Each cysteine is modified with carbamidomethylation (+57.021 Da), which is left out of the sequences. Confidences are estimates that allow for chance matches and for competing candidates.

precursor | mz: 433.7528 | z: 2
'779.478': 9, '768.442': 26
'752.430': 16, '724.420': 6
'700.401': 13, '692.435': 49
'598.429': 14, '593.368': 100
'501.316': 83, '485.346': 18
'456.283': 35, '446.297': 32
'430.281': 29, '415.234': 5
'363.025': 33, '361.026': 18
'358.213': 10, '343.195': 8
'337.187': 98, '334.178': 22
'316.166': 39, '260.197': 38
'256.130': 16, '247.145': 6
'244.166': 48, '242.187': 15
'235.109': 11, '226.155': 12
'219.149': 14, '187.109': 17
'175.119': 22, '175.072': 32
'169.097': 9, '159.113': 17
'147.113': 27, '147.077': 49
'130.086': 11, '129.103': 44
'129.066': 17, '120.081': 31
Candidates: {"SSVFSVLK": "99%"}
Formula: C40H67N9O12
Calculated monoisotopic mass: 865.4909 Da
Explained intensity: 46%
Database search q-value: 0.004
Protein: Exocyst complex component (LOC113494726, A0A7E5VKY1)
Residues: 729-736
Observed mass: 865.491 Da
Peak identities: 147.113 y1, 260.197 y2, 446.297 y4, 593.368 y5, 692.435 y6, 175.072 b2, 129.103 y1-H2O, 130.086 y1-NH3, 242.187 y2-H2O, 256.130 b3-H2O, 147.077 a2, 316.166 int. SVF-H2O, 334.178 int. SVF, 120.081 F immonium

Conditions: Organisms in this study: Spodoptera frugiperda and Trichoplusia ni. The sample: strain: High Five; material: cells; extract: tryptic peptides, high pH reversed-phase prefractionated; method: MaxQuant Andromeda peak list, HCD FTMS. The proteins had been digested by trypsin. Fragment m/z values are singly charged equivalents where a charge could be assigned, and as recorded otherwise.